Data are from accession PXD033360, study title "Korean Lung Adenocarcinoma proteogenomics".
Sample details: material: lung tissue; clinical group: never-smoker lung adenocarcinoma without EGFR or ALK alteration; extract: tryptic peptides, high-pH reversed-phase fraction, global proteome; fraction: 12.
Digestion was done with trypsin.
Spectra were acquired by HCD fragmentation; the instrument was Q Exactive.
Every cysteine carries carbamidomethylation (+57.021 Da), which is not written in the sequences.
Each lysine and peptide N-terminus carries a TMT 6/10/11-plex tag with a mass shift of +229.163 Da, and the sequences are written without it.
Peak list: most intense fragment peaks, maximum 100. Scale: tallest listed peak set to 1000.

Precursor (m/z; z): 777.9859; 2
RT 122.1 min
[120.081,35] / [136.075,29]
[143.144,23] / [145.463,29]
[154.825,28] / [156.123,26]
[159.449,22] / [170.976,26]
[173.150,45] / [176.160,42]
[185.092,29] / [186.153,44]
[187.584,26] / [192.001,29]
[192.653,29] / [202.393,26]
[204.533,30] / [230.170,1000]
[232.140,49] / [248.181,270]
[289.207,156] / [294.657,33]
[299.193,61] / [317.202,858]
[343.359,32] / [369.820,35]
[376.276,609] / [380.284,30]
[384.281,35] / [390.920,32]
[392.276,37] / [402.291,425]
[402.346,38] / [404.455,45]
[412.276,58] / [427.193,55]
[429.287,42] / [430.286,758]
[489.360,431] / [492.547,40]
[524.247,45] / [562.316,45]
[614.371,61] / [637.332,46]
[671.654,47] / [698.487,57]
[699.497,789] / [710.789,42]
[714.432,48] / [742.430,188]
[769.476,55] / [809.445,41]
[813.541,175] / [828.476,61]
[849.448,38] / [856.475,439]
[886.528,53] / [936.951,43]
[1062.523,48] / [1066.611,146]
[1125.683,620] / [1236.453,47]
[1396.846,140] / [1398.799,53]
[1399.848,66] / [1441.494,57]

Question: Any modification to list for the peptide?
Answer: Modifications to report: none.

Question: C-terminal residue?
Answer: Lysine (K)

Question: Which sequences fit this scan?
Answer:
1. SLPSQNPILK (confident, 99%)

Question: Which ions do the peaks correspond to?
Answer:
mz,ion
185.09,PS internal
230.17,cleaved tag
289.21,a1
317.20,b1
376.28,y1
402.29,a2
412.28,b2-H2O
427.19,PSQN internal
430.29,b2
489.36,y2
524.25,PSQNP internal
614.37,b4
637.33,PSQNPI internal
699.50,y4
714.43,a5
742.43,b5
769.48,precursor-NH3++
813.54,y5
828.48,a6
856.48,b6
1066.61,b8
1125.68,y8

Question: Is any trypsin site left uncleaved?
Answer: The peptide contains none.

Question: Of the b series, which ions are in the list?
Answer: b1, b2, b4, b5, b6 and b8.

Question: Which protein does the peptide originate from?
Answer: Serrate RNA effector molecule homolog (SRRT, Q9BXP5), residues 550 to 559.

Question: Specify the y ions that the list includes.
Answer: y1, y2, y4, y5 and y8.